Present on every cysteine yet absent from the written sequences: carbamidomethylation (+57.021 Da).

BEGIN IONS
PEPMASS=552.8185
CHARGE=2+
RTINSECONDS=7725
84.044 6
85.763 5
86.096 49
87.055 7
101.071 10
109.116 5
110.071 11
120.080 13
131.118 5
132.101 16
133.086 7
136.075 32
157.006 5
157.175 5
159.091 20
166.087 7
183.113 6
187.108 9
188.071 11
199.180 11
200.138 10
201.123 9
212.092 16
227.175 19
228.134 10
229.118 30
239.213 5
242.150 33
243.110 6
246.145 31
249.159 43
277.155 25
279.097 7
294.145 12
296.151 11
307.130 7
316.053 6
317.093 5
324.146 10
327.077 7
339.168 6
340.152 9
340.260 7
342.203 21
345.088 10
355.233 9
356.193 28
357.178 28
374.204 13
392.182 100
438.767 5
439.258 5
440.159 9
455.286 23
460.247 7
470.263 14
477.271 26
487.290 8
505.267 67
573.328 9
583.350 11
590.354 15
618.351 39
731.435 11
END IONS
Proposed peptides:
1. LYDIILQNL (99%)
Bond coverage: 7 of 8; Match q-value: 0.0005; From protein: Signal recognition particle subunit SRP68 (SRP68, Q9UHB9); Species: Homo sapiens; Precursor neutral mass: 1103.622 Da; Order not fixed by the main ion series: L1-Y2
Fragment assignments: y1 (132.101), y2 (246.145), y3 (374.204), y4 (487.290), b2 (277.155), b3 (392.182), b4 (505.267), b5 (618.351), b6 (731.435), y2-H2O (228.134), y2-NH3 (229.118), y3-H2O (356.193), y3-NH3 (357.178), y4-NH3 (470.263), y5-NH3 (583.350), a2 (249.159), a4 (477.271), a5 (590.354), int. II-CO (199.180), int. II (227.175), int. LQ (242.150), int. QN (243.110), int. YD (279.097), int. IIL (340.260), int. DII (342.203), int. ILQ (355.233), int. DIIL (455.286), imm. Q-NH3 (84.044), imm. L/I (86.096), imm. N (87.055), imm. Q (101.071), imm. Y (136.075)

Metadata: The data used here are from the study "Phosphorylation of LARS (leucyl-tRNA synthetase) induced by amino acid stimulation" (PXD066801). Species of origin: Homo sapiens. Experimental condition: strain: HEK293T; material: cells; genotype: overexpression of FLAG-tagged LARS; extract: anti-FLAG affinity purification, in-gel digest of LARS band. The proteins underwent trypsin digestion. Instrument of acquisition: Orbitrap Eclipse.